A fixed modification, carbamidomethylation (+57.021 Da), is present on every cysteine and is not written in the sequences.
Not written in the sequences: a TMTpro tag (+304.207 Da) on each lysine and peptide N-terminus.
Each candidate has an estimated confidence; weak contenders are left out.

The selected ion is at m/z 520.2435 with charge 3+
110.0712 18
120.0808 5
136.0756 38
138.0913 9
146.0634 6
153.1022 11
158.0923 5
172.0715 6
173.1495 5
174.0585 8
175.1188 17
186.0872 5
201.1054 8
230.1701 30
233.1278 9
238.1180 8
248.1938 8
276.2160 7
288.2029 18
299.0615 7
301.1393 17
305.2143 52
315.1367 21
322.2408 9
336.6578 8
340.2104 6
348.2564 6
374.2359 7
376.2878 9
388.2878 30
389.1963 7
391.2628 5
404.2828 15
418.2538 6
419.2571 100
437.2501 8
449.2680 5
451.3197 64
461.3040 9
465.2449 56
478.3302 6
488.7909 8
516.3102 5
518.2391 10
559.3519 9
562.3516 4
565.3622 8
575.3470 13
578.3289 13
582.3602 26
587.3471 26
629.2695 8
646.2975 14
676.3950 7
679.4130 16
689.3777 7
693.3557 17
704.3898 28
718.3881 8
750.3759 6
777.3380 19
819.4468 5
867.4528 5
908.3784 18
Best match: NPAMM[Oxidation]QEMMR - weak, 45% / NPAMMQEM[Oxidation]MR - very weak, 30% / NPAMMQEMM[Oxidation]R - very weak, 20%
Peak identities (best match):
y(1)	175.1188
b(1)	419.2571
b(2)	516.3102
b(3)	587.3471
b(4)	718.3881
y(1)-NH3	158.0923
y(6)-CH4SO	777.3380
y(7)-CH4SO	908.3784
a(1)	391.2628
a(3)	559.3519
cleaved tag	305.2143

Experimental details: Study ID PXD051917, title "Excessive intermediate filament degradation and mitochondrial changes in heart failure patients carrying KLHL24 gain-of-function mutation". The analysed material came from Homo sapiens. Proteolytic enzyme: trypsin. Fragmentation by HCD; spectra measured on Orbitrap Exploris 480.